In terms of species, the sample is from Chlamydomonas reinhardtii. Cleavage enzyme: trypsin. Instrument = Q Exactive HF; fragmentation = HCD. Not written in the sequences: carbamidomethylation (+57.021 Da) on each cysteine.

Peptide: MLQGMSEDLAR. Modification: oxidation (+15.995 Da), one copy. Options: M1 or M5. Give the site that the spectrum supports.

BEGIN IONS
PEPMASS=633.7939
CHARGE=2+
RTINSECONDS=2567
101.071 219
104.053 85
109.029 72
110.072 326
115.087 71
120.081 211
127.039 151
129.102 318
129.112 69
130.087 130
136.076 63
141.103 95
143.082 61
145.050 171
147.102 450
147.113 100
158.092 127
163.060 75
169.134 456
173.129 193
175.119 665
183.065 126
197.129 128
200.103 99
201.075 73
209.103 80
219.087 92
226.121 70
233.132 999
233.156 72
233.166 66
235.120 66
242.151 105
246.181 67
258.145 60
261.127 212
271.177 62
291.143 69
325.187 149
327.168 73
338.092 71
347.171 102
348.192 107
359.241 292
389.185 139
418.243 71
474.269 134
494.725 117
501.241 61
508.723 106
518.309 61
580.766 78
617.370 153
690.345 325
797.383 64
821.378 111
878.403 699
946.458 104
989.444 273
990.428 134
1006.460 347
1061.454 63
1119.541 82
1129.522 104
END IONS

Evidence: b2 at 261.127, y8 at 878.403 and y9 at 1006.460. Fits M1. Does not fit M5. The residue carrying it is M1: M[Oxidation]LQGMSEDLAR.

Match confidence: high, 99%
Marked peaks: 101.071 = Q immonium; 104.053 = M immonium; 158.092 = y1-NH3; 175.119 = y1; 197.129 = b2-CH4SO; 233.132 = a2; 242.151 = LQ internal; 261.127 = b2; 325.187 = b3-CH4SO; 359.241 = y3; 389.185 = b3; 474.269 = y4; 494.725 = y9-H2O 2+; 690.345 = y6; 821.378 = y7; 878.403 = y8; 989.444 = y9-NH3; 1006.460 = y9; 1119.541 = y10